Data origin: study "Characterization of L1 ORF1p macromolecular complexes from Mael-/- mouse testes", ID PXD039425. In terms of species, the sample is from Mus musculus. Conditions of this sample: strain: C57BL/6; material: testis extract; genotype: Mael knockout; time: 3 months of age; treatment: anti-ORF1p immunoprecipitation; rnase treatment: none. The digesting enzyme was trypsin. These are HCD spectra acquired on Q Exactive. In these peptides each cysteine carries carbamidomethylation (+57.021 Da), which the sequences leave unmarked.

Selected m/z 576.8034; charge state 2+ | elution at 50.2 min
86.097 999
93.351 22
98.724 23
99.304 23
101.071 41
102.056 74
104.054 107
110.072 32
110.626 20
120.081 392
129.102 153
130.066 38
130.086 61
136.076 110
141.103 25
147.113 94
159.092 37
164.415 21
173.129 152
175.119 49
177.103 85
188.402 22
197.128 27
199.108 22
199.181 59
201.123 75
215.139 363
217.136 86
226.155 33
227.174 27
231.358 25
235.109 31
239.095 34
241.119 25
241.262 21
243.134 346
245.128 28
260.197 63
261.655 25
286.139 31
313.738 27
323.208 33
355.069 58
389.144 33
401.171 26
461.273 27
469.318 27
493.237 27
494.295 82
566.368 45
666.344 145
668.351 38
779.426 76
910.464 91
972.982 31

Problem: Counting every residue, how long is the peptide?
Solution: 10 residues in total.

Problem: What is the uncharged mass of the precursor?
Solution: 1151.592 Da, calculated as (m/z − 1.00728) × 2.

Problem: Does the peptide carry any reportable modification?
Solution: No, nothing to report.

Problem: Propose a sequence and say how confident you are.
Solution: LEMLGDSFLK
Est. probability: 99%

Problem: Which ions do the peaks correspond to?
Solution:
mz,ion
86.097,imm L/I
102.056,imm E
104.054,imm M
120.081,imm F
129.102,y1-H2O
130.086,y1-NH3
147.113,y1
215.139,a2
235.109,int SF
243.134,b2
260.197,y2
286.139,int LGD
494.295,y4
666.344,y6
779.426,y7
910.464,y8

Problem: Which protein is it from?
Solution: Endoribonuclease Dicer (Dicer1, Q8R418), residues 1315 to 1324.

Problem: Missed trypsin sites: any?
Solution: No site was missed.